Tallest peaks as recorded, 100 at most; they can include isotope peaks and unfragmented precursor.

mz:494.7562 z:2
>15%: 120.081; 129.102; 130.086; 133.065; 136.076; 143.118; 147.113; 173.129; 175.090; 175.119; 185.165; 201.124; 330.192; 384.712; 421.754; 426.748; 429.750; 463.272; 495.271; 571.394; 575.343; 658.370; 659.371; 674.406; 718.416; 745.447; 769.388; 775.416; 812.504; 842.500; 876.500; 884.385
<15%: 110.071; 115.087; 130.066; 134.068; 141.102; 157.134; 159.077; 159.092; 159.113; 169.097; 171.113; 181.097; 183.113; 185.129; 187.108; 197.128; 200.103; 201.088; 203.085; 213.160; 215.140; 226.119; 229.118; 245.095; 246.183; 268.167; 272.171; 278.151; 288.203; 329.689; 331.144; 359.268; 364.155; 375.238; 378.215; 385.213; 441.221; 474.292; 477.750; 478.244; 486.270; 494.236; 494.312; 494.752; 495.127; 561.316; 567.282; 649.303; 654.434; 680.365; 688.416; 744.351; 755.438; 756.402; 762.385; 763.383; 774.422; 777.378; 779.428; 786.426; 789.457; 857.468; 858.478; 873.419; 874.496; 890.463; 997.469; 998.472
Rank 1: MAQPWSLR, confident
Modified residues: none; Precursor error: +1.8 ppm; Explained intensity: 20%; Backbone bonds with an ion: 7 of 7; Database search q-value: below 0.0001; Protein match: DNA gyrase subunit A (gyrA, P9WG47); Location: 99-106; Organism: Mycobacterium tuberculosis; Observed mass: 987.498 Da; Order taken from the database: none
Explained peaks: 159.092: immonium W; 175.090: a2; 175.119: y1; 203.085: b2; 288.203: y2; 329.689: y5 2+; 331.144: b3; 375.238: y3; 384.712: y6-H2O 2+; 385.213: y6-H2O 2+ 13C; 561.316: y4; 658.370: y5; 659.371: y5 13C; 786.426: y6; 857.468: y7; 858.478: y7 13C
Likely also present: M[+15.9949]PAVTDLVK/2 at m/z 495.27, with 147.113: y1; 245.095: b2; 246.183: y2; 359.268: y3; 474.292: y4; 575.343: y5; 674.406: y6; 745.447: y7; 842.500: y8

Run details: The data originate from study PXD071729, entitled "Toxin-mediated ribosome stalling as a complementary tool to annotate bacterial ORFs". Species sampled: Mycobacterium tuberculosis H37Rv. Protease: trypsin. Spectrometer: Orbitrap Eclipse.